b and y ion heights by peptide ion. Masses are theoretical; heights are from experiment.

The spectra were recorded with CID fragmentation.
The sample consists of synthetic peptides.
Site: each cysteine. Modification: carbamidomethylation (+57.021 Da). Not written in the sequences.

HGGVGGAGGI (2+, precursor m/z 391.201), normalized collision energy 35
1. 132.102 = 23 "y1+"
2. 189.123 = 25 "y2+"
3. 246.145 = 29 "y3+"
4. 252.109 = 1 "b3+"
5. 268.632 = 3 "b7++"
6. 297.143 = 11 "b8++"
7. 317.182 = 9 "y4+"
8. 325.654 = 49 "b9++"
9. 351.178 = 16 "b4+"
10. 374.203 = 62 "y5+"
11. 408.199 = 6 "b5+"
12. 431.225 = 10 "y6+"
13. 465.220 = 7 "b6+"
14. 530.293 = 2 "y7+"
15. 536.258 = 50 "b7+"
16. 593.279 = 48 "b8+"
17. 650.300 = 100 "b9+"

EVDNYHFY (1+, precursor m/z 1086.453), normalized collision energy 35
1. 329.150 = 1 "y2+"
2. 466.208 = 18 "y3+"
3. 621.251 = 4 "b5+"
4. 629.272 = 5 "y4+"
5. 743.315 = 12 "y5+"
6. 758.310 = 43 "b6+"
7. 858.342 = 8 "y6+"
8. 905.379 = 100 "b7+"
9. 957.410 = 3 "y7+"

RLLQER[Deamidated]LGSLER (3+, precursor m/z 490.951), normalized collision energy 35
1. 175.119 = 4 "y1+"
2. 252.642 = 2 "y4++"
3. 256.171 = 1 "b4++"
4. 270.192 = 4 "b2+"
5. 281.153 = 2 "y5++"
6. 304.162 = 12 "y2+"
7. 320.692 = 4 "b5++"
8. 337.695 = 13 "y6++"
9. 383.277 = 6 "b3+"
10. 399.235 = 44 "b6++"
11. 416.238 = 6 "y7++"
12. 417.246 = 13 "y3+"
13. 455.777 = 90 "b7++"
14. 480.759 = 10 "y8++"
15. 484.288 = 22 "b8++"
16. 504.278 = 19 "y4+"
17. 511.335 = 11 "b4+"
18. 527.804 = 10 "b9++"
19. 544.788 = 5 "y9++"
20. 561.299 = 100 "y5+"
21. 584.346 = 4 "b10++"
22. 601.330 = 2 "y10++"
23. 640.378 = 16 "b5+"
24. 648.867 = 7 "b11++"
25. 674.383 = 27 "y6+"
26. 797.463 = 12 "b6+"

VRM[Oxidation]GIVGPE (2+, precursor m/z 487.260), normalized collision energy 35
1. 245.113 = 46 "y2+"
2. 256.177 = 8 "b2+"
3. 302.135 = 70 "y3+"
4. 365.207 = 1 "b7++"
5. 401.203 = 48 "y4+"
6. 403.212 = 2 "b3+"
7. 413.734 = 14 "b8++"
8. 460.234 = 4 "b4+"
9. 573.318 = 60 "b5+"
10. 672.386 = 100 "b6+"
11. 718.344 = 10 "y7+"
12. 729.408 = 45 "b7+"